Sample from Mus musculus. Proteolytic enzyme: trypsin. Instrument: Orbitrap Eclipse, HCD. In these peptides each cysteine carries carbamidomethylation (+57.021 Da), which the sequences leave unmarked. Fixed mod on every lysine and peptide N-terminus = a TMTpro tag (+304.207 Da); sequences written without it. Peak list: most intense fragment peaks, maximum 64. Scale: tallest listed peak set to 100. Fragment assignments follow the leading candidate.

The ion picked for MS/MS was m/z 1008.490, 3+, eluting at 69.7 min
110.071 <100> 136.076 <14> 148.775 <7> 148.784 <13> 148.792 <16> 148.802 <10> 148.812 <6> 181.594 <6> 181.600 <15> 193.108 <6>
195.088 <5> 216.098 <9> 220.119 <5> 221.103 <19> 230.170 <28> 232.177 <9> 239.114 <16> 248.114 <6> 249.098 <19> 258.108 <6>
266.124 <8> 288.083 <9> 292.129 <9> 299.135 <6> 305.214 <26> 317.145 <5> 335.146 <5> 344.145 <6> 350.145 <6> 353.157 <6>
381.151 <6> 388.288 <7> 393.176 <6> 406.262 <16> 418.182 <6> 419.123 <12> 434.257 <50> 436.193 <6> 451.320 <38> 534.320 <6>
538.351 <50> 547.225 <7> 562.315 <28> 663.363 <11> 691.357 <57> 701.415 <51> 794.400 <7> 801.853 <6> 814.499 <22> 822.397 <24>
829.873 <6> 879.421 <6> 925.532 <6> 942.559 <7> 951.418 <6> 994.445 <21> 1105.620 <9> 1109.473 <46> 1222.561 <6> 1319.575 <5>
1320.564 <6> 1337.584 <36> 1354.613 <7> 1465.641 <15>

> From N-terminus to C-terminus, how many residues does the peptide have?
Number of residues: 20.

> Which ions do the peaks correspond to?
- 110.07: immonium H
- 691.36: b3
- 701.42: y3
- 538.35: y2
- 434.26: b1
- 1109.47: b7
- 451.32: y1
- 1337.58: b9
- 562.32: b2
- 305.21: cleaved tag
- 822.40: b4
- 814.50: y4
- 994.45: b6
- 221.10: internal HT-H2O
- 406.26: a1
- 239.11: internal HT
- 1465.64: b10
- 136.08: immonium Y
- 419.12: internal MGDD
- 663.36: a3
- 216.10: internal TN
- 1105.62: y6
- 288.08: internal GDD
- 292.13: internal YQ
- 266.12: internal QH
- 942.56: y5
- 794.40: a4
- 353.16: internal HTN
- 258.11: internal QE
- 925.53: y5-NH3
- 344.15: internal DDL
- 1320.56: b9-NH3
- 393.18: internal TYQ
- 801.85: b11²⁺
- 951.42: b14-NH3²⁺
- 299.14: internal TNT-H2O
- 534.32: a2
- 381.15: internal DQH
- 1222.56: b8
- 879.42: b5
- 1319.58: b9-H2O
- 317.15: internal TNT
- 335.15: internal HTN-H2O

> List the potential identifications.
EQEMGDDLDQHTNTYQIYSK
Probability correct: 0.99

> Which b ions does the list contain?
b1, b2, b3, b4, b5, b6, b7, b8, b9, b10 and b11.